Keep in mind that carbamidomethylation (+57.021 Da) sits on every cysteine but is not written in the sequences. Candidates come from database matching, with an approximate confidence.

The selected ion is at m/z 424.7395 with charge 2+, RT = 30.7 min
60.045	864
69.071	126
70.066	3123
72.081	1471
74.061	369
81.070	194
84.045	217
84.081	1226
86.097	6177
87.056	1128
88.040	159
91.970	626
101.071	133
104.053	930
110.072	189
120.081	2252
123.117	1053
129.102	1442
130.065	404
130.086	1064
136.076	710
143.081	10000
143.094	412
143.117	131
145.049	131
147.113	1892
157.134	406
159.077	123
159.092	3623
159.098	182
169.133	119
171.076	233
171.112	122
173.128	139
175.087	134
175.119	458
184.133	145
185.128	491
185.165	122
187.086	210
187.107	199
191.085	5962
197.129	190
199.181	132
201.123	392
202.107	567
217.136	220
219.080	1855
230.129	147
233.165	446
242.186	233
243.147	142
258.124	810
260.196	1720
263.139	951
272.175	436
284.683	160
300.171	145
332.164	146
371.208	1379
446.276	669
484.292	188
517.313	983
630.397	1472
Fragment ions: 147.11 = y1+ | 260.20 = y2+ | 446.28 = y3+ | 517.31 = y4+ | 630.40 = y5+ | 219.08 = b2+ | 332.16 = b3+ | 129.10 = y1-H2O+ | 130.09 = y1-NH3+ | 242.19 = y2-H2O+ | 60.05 = a1+ | 191.09 = a2+ | 157.13 = internal LA-CO | 185.13 = internal LA | 230.13 = internal AW-CO | 258.12 = internal AW | 272.18 = internal WL-CO | 300.17 = internal WL | 371.21 = internal LAW | 484.29 = internal LAWL | 84.08 = imm K-NH3 | 86.10 = imm L/I | 104.05 = imm M | 159.09 = imm W
Hits:
* SMLAWLK: 99%
Molecular formula: C40H65N9O9S
Error: +2.2 ppm
Share of listed intensity explained: 55%
Bond coverage: 5 of 6

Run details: Enzyme: trypsin. MS instrument: Q Exactive | fragmentation: HCD.